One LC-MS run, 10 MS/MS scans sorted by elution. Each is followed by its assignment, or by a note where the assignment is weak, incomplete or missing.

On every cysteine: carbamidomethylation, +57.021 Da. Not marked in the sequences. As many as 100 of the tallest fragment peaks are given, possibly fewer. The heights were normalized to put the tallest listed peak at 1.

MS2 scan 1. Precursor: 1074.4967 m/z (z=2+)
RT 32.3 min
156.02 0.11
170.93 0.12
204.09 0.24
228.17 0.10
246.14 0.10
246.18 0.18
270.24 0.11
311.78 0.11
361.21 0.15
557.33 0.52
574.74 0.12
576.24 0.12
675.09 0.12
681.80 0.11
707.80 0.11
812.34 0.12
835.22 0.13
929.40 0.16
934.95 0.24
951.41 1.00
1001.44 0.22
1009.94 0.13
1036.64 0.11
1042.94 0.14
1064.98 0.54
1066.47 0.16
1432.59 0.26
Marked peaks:
951.41	b17^2
1064.98	p-H2O^2
557.33	y5
1432.59	b12
934.95	y17^2
246.18	y2
361.21	y3
707.80	b12-H2O^2
228.17	y2-H2O
Candidates, best first:
1. YDSTHGTFRHDDGTPVDVK isolated at M+1, 90%
Mods: none; Formula: C92H135N27O33

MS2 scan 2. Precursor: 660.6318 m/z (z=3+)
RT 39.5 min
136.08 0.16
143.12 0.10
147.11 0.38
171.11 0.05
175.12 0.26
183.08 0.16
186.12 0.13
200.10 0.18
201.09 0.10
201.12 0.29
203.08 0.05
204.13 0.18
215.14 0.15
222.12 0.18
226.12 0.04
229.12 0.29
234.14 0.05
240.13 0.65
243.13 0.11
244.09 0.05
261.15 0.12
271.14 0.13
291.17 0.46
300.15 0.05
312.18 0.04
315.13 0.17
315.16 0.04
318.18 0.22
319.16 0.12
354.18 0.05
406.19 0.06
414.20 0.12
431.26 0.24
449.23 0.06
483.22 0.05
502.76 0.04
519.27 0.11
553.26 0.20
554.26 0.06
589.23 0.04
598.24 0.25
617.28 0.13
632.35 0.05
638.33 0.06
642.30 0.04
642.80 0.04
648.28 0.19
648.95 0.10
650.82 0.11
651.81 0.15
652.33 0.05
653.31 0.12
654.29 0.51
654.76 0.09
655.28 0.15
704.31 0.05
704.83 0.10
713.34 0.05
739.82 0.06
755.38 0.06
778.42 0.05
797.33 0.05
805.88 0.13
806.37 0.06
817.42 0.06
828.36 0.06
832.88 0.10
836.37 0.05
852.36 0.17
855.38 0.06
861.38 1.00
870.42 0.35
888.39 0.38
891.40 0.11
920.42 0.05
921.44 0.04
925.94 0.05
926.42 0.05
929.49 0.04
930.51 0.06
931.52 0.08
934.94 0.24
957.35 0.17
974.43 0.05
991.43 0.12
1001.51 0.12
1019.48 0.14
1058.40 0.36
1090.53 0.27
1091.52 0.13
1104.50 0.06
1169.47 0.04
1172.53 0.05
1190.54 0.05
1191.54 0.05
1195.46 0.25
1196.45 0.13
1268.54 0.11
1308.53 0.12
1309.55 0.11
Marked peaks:
861.38	y16^2
240.13	b2-H2O
654.29	p-H2O^3
291.17	y3
147.11	y1
1058.40	y9
598.24	y10^2
1195.46	y10
553.26	y5
957.35	y8
315.13	internal-GGEA
852.36	y16-H2O^2
617.28	y17^3
653.31	b7-H2O
739.82	y13^2
406.19	y4
554.26	b6-H2O
797.33	y7
234.14	y2
704.31	y12^2
300.15	internal-EAV
244.09	internal-GGE
354.18	b4-H2O
483.22	b5-H2O
589.23	y10-H2O^2
502.76	b10-H2O^2
315.16	b3
Candidates, best first:
1. EKGGEAVLHTCEDFDGSK isolated at M+1, 99%
Mods: only the fixed ones; Formula: C82H127N23O32S

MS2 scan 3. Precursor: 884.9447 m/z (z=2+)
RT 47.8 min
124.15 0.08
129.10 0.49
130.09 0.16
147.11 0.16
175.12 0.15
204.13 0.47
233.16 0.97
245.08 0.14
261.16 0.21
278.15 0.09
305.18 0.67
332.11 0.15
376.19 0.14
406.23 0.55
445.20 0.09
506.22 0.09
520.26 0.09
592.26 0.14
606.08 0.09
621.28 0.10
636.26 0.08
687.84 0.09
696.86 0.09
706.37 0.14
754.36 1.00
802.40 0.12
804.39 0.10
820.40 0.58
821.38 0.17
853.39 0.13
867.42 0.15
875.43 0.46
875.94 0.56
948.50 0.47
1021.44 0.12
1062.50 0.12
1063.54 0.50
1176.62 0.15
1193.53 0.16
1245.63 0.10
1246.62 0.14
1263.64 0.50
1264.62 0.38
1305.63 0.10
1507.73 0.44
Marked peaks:
754.36	y14^2
233.16	a2
305.18	y3
875.94	p-NH3^2
406.23	y4
1263.64	y12
1063.54	y10
129.10	y1-H2O
204.13	y2
948.50	y9
875.43	p-H2O^2
1507.73	y14
261.16	b2
130.09	y1-NH3
147.11	y1
332.11	internal-DES
1176.62	y11
1246.62	y12-NH3
376.19	b3
706.37	y7
245.08	internal-DE
592.26	b5
802.40	y8-H2O
1062.50	b9
1245.63	y12-H2O
696.86	y13^2
687.84	y13-H2O^2
Candidates, best first:
1. FIDESLDKNSNVTTGK isolated at M+1, 99%
Mods: none; Formula: C75H122N20O29

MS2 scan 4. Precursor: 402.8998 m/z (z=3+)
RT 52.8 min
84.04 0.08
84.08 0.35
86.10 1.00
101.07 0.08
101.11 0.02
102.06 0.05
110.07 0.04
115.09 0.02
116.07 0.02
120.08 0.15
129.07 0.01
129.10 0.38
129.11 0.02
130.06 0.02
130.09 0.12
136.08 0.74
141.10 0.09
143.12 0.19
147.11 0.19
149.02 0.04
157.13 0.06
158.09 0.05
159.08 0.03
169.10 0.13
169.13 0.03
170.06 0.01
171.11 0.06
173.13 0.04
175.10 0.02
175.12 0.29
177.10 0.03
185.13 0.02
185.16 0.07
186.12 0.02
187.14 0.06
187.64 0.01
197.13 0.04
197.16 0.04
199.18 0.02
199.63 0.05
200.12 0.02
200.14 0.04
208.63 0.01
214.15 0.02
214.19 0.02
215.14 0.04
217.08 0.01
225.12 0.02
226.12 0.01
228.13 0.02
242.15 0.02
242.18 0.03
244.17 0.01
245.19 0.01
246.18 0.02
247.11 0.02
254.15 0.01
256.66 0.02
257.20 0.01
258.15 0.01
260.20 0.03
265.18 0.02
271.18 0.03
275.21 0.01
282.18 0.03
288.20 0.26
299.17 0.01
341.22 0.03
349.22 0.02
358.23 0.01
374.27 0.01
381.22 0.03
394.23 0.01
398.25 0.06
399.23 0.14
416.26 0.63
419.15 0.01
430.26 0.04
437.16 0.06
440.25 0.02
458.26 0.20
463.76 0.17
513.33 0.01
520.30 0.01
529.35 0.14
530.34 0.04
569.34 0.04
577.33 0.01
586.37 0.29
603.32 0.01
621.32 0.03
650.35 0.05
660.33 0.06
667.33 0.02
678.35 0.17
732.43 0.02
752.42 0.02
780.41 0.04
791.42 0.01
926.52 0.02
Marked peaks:
86.10	imm L/I
136.08	imm Y
416.26	y3
84.08	imm K-NH3
175.12	y1
586.37	y5
288.20	y2
458.26	b4
143.12	internal-GL-CO
678.35	b6
529.35	y4
399.23	y3-NH3
84.04	imm Q-NH3
101.07	imm Q
171.11	internal-GL
660.33	b6-H2O
398.25	y3-H2O
650.35	a6
158.09	y1-NH3
430.26	a4
569.34	y5-NH3
621.32	b5
271.18	y2-NH3
214.15	internal-LQ-CO
242.15	internal-LQ
129.11	imm R
440.25	b4-H2O
101.11	a1
200.12	y3-NH3^2
265.18	y4^2
256.66	y4-NH3^2
791.42	b7
299.17	internal-GLQ
208.63	y3^2
Candidates, best first:
1. KVSE(+14.02)YGLQLR, 50%
2. K(+14.02)VSEYGLQLR, 40%
The site of the modification is ambiguous.

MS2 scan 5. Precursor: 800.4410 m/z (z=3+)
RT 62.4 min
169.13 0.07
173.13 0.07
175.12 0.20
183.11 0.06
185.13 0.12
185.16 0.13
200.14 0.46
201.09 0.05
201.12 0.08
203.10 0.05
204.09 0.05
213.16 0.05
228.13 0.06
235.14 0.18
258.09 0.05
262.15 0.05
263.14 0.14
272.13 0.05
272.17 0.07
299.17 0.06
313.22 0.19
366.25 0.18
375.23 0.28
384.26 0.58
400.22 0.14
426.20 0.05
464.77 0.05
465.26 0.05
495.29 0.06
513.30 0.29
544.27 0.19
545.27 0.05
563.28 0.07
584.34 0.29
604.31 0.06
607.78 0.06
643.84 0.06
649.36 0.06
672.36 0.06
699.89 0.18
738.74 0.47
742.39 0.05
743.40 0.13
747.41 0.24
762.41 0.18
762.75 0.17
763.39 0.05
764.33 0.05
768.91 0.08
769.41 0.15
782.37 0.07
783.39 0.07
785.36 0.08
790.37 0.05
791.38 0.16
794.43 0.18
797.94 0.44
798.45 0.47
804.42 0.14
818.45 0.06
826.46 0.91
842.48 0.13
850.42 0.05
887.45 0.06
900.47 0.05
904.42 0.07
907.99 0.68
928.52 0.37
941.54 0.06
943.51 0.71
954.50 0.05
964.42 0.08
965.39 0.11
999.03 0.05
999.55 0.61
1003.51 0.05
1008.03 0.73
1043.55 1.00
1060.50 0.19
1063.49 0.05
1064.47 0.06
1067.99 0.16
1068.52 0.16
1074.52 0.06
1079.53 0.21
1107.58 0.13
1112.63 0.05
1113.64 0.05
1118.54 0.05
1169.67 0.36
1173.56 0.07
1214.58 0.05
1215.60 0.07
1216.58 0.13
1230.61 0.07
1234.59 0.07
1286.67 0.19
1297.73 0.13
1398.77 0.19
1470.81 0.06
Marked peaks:
1043.55	y20^2
826.46	y16^2
1008.03	y19^2
943.51	y18^2
907.99	y17^2
999.55	y9
384.26	b4
738.74	y21^3
200.14	internal-AK
797.94	y15^2
928.52	y8
1169.67	y11
584.34	b6
513.30	b5
375.23	y3
747.41	b7
175.12	y1
313.22	b3
1398.77	y13
1286.67	b13
699.89	y13^2
794.43	p-NH3^3
366.25	b4-H2O
400.22	internal-AKAE
804.42	b8
1107.58	y21^2
1297.73	y12
185.13	b2
201.12	internal-VT
173.13	internal-VT-CO
783.39	y7-NH3
1470.81	b15
649.36	y12^2
604.31	y5
299.17	internal-QGI
643.84	b13^2
495.29	b5-H2O
183.11	internal-VT-H2O
1113.64	y10 iso1
262.15	y2
201.09	internal-AE
272.13	internal-AEA
1112.63	y10
999.03	y19-H2O^2
464.77	y8^2
Candidates, best first:
1. LAKAEAYGPVTQGIAKPVNDLSR isolated at M+1, 99%
Mods: none; Formula: C106H176N30O33

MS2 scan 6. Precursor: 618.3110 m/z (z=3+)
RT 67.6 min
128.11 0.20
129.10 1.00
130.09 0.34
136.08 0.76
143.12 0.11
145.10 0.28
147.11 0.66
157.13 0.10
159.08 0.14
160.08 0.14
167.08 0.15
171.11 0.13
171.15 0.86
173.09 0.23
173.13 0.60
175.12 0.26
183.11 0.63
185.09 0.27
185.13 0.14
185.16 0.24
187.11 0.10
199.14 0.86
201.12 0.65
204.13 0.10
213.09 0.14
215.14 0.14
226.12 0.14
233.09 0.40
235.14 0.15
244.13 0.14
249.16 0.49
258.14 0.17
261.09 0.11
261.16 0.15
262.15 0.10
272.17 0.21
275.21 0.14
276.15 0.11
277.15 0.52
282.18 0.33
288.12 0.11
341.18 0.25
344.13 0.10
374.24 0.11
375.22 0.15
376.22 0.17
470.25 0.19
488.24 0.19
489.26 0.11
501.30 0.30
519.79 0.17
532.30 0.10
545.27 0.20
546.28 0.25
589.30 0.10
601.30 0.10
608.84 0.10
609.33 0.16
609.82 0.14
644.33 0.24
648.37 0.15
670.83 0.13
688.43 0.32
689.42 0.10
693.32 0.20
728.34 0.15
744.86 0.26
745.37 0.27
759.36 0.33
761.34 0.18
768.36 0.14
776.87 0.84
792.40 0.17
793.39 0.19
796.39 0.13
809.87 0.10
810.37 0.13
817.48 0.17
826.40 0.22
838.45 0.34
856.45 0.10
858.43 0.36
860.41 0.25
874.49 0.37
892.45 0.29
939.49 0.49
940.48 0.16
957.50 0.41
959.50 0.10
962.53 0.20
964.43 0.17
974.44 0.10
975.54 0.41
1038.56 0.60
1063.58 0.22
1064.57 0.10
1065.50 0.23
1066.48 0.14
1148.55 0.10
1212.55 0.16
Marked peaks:
129.10	y1-H2O
776.87	y14^2
147.11	y1
201.12	b2
183.11	b2-H2O
173.13	a2
130.09	y1-NH3
282.18	b3-H2O
745.37	y14-CH4SO^2 iso1
744.86	y14-CH4SO^2
341.18	internal-PDK
546.28	y5
1065.50	y10
826.40	y15^2
693.32	y6
792.40	y7
964.43	y9
1212.55	y11
261.16	y2
728.34	y13^2
244.13	y2-NH3
768.36	y14-NH3^2
796.39	b15^2
670.83	y12^2
374.24	y3
1148.55	y11-CH4SO
589.30	internal-PDKFT
Candidates, best first:
1. VTVPDKFTGDVM(+15.99)GDLNK isolated at M+1, 99%
Mods: oxidation on M12; Formula: C80H130N20O28S

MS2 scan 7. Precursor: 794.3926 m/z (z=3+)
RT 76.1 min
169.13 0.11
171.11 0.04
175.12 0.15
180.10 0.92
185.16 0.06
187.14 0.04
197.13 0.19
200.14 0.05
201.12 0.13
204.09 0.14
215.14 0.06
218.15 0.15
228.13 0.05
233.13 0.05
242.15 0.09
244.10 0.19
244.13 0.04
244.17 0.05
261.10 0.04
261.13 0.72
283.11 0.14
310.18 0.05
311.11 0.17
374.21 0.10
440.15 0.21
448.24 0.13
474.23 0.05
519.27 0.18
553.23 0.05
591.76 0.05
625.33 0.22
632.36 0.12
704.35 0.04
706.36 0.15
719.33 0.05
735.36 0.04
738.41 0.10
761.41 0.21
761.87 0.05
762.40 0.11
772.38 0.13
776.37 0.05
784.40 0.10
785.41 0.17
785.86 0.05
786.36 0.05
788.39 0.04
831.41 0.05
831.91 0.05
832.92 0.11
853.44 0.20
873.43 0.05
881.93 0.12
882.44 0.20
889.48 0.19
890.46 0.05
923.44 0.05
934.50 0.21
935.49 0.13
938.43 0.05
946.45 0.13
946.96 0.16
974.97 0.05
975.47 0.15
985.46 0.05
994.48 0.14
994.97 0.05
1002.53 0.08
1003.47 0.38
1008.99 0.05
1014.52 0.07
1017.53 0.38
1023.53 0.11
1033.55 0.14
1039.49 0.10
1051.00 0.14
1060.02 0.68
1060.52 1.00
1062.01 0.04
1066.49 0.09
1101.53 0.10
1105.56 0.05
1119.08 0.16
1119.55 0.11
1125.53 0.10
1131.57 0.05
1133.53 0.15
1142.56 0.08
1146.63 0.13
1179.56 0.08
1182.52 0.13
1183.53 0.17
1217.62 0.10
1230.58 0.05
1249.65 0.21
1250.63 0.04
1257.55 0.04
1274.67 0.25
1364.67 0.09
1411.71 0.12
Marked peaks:
1060.52	y20^2 iso1
261.13	b2
1060.02	y20^2
1003.47	y19^2
1274.67	y13
761.41	y7
197.13	b2-CH4SO
519.27	y5
946.96	y18^2 iso1
1133.53	y21^2
218.15	y2
706.36	y14^2
994.48	y19-H2O^2
1051.00	y20-H2O^2
201.12	y2-NH3
448.24	y4
946.45	y18^2
632.36	y6
881.93	y17^2
1411.71	y14
374.21	b3
1101.53	y21-CH4SO^2
1217.62	y12
242.15	internal-GAI
1002.53	y9
233.13	a2
994.97	y19-NH3^2
200.14	y2-H2O
831.91	y16^2 iso1
831.41	y16^2
873.43	y17-NH3^2
Candidates, best first:
1. IM(+15.99)LNETSYHGSGAIQEIATEAK isolated at M+2, 99%
Mods: oxidation on M2; Formula: C101H163N27O37S

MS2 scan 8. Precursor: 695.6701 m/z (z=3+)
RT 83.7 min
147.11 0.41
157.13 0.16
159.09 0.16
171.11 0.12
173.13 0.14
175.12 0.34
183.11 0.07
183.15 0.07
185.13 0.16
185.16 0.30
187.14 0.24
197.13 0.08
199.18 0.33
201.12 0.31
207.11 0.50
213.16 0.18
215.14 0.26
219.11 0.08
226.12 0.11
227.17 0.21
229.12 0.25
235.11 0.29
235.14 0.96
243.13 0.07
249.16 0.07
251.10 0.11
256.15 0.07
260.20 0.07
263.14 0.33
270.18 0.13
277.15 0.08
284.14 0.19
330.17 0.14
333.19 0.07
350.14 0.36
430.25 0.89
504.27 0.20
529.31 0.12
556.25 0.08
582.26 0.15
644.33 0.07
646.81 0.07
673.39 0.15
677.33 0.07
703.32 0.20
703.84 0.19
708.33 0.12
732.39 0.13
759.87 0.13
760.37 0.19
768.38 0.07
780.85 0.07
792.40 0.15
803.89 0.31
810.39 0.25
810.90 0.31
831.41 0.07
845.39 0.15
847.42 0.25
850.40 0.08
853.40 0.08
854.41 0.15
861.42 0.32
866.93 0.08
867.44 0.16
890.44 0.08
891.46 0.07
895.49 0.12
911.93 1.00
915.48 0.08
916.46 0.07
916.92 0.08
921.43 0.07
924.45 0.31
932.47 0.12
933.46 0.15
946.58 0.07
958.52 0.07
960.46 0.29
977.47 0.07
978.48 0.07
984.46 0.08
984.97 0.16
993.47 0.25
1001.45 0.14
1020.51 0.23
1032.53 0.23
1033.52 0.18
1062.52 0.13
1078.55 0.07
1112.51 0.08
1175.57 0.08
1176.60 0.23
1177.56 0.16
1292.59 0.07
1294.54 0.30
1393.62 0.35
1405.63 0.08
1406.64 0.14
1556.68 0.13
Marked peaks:
207.11	a2
350.14	b3
175.12	y1
924.45	y16^2
810.90	y14^2 iso1
235.11	b2
810.39	y14^2
847.42	y7
1032.53	y9
703.32	y12^2
504.27	y4
760.37	y13^2 iso1
1406.64	y12 iso1
732.39	y6
759.87	y13^2
1405.63	y12
866.93	y15^2
780.85	b14-H2O^2
Candidates, best first:
1. YADITIDEEGKDLDESLR isolated at M+3, 99%
Mods: none; Formula: C88H140N22O36

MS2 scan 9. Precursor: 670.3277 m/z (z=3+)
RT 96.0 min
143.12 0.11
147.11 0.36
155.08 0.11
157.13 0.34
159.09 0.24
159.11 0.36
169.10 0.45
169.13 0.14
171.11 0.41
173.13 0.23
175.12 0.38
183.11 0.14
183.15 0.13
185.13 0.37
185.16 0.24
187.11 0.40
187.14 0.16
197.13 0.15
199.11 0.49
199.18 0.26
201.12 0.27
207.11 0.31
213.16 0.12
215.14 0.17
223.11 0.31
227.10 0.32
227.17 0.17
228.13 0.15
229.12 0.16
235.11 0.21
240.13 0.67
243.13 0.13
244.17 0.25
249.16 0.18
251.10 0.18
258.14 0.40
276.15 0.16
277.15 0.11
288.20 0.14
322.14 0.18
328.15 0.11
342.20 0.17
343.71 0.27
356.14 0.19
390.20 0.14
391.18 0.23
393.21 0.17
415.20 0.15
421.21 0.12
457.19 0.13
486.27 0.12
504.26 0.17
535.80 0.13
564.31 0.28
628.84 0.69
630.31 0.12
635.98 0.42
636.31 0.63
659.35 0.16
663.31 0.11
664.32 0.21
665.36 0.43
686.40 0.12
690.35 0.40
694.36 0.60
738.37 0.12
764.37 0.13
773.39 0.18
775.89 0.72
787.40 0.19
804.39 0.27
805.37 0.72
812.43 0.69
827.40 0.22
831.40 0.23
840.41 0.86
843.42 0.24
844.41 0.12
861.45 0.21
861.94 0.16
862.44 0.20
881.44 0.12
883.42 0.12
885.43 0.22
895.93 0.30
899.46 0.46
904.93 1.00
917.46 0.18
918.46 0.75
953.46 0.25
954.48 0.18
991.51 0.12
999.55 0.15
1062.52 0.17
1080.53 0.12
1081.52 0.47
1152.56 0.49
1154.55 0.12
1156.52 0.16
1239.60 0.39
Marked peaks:
904.93	y15^2
840.41	y14^2
775.89	y13^2
628.84	y11^2
636.31	y16^3 iso1
694.36	y12^2
199.11	b2
635.98	y16^3
171.11	a2
175.12	y1
895.93	y15-H2O^2
343.71	y5^2
953.46	y16^2
831.40	y14-H2O^2
356.14	internal-PEE
342.20	internal-EVI
535.80	y9^2
457.19	b4
486.27	y8^2
328.15	b3
Candidates, best first:
1. TPEEYMGEVIGDLNQRR isolated at M+2, 99%
Mods: none; Formula: C84H135N25O30S

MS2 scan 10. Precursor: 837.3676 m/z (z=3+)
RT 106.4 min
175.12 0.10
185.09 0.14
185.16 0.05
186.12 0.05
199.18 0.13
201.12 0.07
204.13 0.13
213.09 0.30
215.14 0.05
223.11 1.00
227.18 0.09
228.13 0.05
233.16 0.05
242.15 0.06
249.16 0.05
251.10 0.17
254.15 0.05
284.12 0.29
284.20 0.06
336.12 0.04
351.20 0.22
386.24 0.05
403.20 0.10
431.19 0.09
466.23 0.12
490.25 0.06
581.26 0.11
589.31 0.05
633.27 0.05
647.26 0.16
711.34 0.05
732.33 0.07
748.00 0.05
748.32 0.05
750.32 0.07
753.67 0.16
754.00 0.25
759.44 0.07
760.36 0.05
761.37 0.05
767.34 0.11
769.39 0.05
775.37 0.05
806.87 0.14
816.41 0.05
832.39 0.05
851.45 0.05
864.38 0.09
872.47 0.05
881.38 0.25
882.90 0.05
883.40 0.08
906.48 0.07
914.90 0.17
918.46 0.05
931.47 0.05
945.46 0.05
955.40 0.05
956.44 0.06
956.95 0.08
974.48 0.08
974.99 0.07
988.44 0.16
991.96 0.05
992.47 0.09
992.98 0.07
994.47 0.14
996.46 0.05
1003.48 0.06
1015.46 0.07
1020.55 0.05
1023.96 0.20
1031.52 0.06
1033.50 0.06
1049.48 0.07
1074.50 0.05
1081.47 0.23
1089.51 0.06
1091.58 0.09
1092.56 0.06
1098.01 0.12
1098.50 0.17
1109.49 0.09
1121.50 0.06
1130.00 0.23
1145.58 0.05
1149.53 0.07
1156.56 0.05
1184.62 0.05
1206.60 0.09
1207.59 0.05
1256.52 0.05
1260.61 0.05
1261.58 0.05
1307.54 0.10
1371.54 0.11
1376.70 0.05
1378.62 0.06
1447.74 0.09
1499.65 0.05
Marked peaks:
223.11	a2
213.09	internal-PD
284.12	internal-PDA
754.00	y19^3 iso1
881.38	y7
1081.47	y18^2
1130.00	y19^2
351.20	y3
1023.96	y17^2
914.90	y15^2
251.10	b2
753.67	y19^3
988.44	y16^2
647.26	internal-PDAFTD
806.87	y13^2
994.47	y8
185.09	internal-PD-CO
204.13	y2
466.23	y4
581.26	y5
767.34	y6
1371.54	y11
864.38	y14^2
992.47	y17-CH4SO^2 iso1
1109.49	y9
431.19	internal-PDAF
883.40	y15-CH4SO^2 iso1
750.32	y12^2
1049.48	y18-CH4SO^2
1015.46	y17-NH3^2
956.44	y16-CH4SO^2
1121.50	b10-NH3
1499.65	y12
882.90	y15-CH4SO^2
186.12	y2-H2O
991.96	y17-CH4SO^2
228.13	internal-IN
1256.52	y10
Candidates, best first:
1. SYPDAFTDLKDM(+15.99)DINWDDFGK isolated at M+1, 99%
Mods: oxidation on M12; Formula: C112H157N25O39S

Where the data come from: The digest was prepared with trypsin.